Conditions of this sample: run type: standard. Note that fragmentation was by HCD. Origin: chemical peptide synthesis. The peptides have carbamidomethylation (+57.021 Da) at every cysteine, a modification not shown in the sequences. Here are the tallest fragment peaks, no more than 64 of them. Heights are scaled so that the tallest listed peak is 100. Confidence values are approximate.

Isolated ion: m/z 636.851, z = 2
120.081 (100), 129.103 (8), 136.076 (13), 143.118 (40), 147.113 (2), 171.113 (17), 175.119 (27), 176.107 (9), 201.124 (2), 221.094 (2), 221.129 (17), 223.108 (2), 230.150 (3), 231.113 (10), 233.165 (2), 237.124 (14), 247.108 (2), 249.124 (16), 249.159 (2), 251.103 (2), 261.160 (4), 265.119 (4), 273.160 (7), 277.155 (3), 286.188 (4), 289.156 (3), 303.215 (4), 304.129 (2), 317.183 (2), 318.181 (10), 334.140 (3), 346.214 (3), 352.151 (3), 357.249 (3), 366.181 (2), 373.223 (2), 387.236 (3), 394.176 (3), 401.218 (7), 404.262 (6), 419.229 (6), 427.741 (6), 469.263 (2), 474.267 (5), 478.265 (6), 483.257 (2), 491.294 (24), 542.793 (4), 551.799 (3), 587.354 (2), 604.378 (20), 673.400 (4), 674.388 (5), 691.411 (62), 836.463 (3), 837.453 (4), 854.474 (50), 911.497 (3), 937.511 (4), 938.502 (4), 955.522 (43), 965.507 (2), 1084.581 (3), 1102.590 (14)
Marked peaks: {"175.119": "y1 +R", "303.215": "y2 +K", "404.262": "y3 +T", "491.294": "y4 +S", "604.378": "y5 +L", "691.411": "y6 +S", "854.474": "y7 +Y", "427.741": "y7++", "955.522": "y8 +T", "478.265": "y8++", "1102.590": "y9 +F", "551.799": "y9++", "171.113": "b2 +GL", "318.181": "b3 +F", "419.229": "b4 +T", "286.188": "y2-NH3", "387.236": "y3-NH3", "474.267": "y4-NH3", "587.354": "y5-NH3", "673.400": "y6-H2O", "674.388": "y6-NH3", "836.463": "y7-H2O", "837.453": "y7-NH3", "937.511": "y8-H2O", "938.502": "y8-NH3", "469.263": "y8-H2O++", "1084.581": "y9-H2O", "542.793": "y9-H2O++", "401.218": "b4-H2O", "143.118": "a2", "201.124": "internal SL", "221.129": "internal FT-CO", "223.108": "internal YS-CO", "230.150": "internal TK", "231.113": "internal FT-H2O", "233.165": "internal LF-CO", "237.124": "internal TY-CO", "247.108": "internal TY-H2O", "249.124": "internal FT", "251.103": "internal YS", "261.160": "internal LF", "265.119": "internal TY", "317.183": "internal STK", "334.140": "internal TYS-H2O", "352.151": "internal TYS", "120.081": "F immonium", "136.076": "Y immonium"}
Proposed peptide: GLFTYSLSTKR 99%
Neutral mass: 1271.687 Da